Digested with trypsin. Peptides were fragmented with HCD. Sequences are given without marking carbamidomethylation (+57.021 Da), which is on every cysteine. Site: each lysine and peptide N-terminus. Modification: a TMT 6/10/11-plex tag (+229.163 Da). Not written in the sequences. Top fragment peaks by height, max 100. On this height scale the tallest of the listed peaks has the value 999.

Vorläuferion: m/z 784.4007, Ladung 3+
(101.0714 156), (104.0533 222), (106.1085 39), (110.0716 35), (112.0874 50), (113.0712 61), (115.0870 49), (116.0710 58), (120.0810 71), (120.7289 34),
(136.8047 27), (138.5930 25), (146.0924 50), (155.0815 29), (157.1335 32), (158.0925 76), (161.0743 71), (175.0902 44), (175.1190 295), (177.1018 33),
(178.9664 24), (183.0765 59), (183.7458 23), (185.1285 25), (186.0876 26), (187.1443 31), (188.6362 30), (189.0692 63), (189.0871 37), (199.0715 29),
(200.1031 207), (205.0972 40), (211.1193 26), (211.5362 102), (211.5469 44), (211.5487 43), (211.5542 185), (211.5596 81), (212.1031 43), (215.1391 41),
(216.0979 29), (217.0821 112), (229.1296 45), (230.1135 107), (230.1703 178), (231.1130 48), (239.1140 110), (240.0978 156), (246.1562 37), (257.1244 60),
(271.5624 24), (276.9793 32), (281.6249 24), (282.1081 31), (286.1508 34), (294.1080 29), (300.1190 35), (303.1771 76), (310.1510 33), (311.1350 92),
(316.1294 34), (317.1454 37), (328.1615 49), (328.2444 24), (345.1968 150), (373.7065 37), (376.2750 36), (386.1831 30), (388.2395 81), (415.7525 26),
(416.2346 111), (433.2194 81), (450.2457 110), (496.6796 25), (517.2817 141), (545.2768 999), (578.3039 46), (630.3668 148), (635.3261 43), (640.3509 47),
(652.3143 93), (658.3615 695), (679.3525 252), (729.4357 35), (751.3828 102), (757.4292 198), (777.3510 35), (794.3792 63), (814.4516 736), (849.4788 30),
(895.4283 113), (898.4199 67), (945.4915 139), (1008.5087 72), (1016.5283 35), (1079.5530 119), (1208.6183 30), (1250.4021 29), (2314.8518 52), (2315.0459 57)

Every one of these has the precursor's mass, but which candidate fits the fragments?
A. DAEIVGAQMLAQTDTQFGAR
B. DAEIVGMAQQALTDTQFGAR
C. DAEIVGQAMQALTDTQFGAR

Answer: B, DAEIVGMAQQALTDTQFGAR. Matched fragment ions of the b and y series: 14 for A, 18 for B and 16 for C.

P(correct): 99%
Peak assignments:
  101.0714 imm Q
  104.0533 imm M
  112.0874 imm R-NH3
  120.0810 imm F
  157.1335 int AL-CO
  158.0925 y1-NH3
  161.0743 int GM-CO
  175.1190 y1
  177.1018 int FG-CO
  185.1285 int AL
  187.1443 int LT-CO
  189.0692 int GM
  189.0871 int TD-CO
  199.0715 int TD-H2O
  200.1031 int AQ
  205.0972 int FG
  212.1031 int TQ-H2O
  215.1391 int LT
  217.0821 int TD
  229.1296 y2-NH3
  230.1135 int TQ
  230.1703 whole tag
  246.1562 y2
  257.1244 int QQ
  286.1508 y3-NH3
  303.1771 y3
  328.1615 int AQQ
  345.1968 b1
  388.2395 a2
  416.2346 b2
  433.2194 y4-NH3
  450.2457 y4
  517.2817 a3
  545.2768 b3
  578.3039 y5
  630.3668 a4
  640.3509 b4-H2O
  658.3615 b4
  679.3525 y6
  729.4357 a5
  757.4292 b5
  777.3510 y7-NH3
  794.3792 y7
  814.4516 b6
  895.4283 y8
  945.4915 b7
  1008.5087 y9
  1016.5283 b8
  1079.5530 y10